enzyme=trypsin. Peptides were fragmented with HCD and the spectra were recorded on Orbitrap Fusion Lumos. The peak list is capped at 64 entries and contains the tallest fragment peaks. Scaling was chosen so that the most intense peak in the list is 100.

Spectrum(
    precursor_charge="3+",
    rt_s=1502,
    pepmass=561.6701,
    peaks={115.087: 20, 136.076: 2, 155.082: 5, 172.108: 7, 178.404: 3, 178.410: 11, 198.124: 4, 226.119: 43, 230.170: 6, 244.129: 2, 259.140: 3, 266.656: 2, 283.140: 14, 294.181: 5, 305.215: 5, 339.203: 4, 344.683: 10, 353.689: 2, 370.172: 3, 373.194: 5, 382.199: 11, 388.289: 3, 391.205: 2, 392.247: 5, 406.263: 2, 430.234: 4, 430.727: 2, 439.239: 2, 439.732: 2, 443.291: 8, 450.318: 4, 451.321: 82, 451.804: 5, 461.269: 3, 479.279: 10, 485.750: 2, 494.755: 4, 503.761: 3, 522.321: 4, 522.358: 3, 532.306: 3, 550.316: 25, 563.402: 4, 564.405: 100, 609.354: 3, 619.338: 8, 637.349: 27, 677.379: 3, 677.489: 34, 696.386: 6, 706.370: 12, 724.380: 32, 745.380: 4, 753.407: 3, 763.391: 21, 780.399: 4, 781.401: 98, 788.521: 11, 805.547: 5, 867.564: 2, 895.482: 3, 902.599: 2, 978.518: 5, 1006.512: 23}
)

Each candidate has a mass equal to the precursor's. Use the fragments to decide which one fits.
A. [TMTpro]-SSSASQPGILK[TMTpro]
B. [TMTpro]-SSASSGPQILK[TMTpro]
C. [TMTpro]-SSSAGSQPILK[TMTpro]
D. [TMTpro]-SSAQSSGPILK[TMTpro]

[TMTpro]-SSASSGPQILK[TMTpro], candidate B. In terms of matched b and y ions, the counts are 8 for A, 13 for B, 10 for C and 7 for D.

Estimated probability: 99%
Fragment annotation: internal GP = 155.082, internal PQ-CO = 198.124, internal PQ = 226.119, internal GPQ = 283.140, whole tag = 305.215, internal PQI = 339.203, internal SGPQ = 370.172, b1 = 392.247, y5-NH3(2+) = 443.291, y1 = 451.321, y5(2+) = 451.804, b2-H2O = 461.269, b2 = 479.279, a3 = 522.321, b3-H2O = 532.306, b3 = 550.316, y2 = 564.405, a4 = 609.354, b4-H2O = 619.338, b4 = 637.349, y3 = 677.489, a5 = 696.386, b5-H2O = 706.370, b5 = 724.380, a6 = 753.407, b6-H2O = 763.391, b6 = 781.401, y4-NH3 = 788.521, y4 = 805.547, y5 = 902.599, a8 = 978.518, b8 = 1006.512